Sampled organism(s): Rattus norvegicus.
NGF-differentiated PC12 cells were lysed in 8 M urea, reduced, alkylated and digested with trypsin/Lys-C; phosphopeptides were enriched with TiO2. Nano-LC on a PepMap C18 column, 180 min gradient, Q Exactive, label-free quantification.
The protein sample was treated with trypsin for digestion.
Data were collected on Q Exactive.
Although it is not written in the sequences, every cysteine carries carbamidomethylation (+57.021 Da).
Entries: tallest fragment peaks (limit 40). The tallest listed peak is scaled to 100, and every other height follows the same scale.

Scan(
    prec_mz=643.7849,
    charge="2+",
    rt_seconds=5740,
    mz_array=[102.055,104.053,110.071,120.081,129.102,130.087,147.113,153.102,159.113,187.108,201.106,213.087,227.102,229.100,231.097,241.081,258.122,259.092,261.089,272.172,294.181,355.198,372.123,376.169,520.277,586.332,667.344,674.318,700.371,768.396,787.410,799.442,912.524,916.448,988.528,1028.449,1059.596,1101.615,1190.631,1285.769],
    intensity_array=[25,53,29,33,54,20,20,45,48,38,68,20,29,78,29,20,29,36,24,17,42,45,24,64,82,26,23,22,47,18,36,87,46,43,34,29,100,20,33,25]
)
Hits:
1. EEMETFPEKF | confident, 99%
PTMs: none
Chemical formula: C58H83N11O20S
Precursor mass error: +1.2 ppm
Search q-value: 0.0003
Protein's organism: Rattus norvegicus
Identified fragments: 102.06 (a1) | 104.05 (imm M) | 120.08 (imm F) | 231.10 (a2) | 241.08 (b2-H2O) | 259.09 (b2) | 294.18 (y2) | 355.20 (int. PEK) | 372.12 (b3-H2O) | 520.28 (y4) | 667.34 (y5) | 768.40 (y6)
Probable second peptide in the scan: PMFIVNTNVPR, charge 2, m/z 644.35; its peaks: 229.10 (b2) | 272.17 (y2) | 376.17 (b3) | 586.33 (y5) | 700.37 (y6) | 799.44 (y7) | 912.52 (y8) | 1059.60 (y9) | 1190.63 (y10)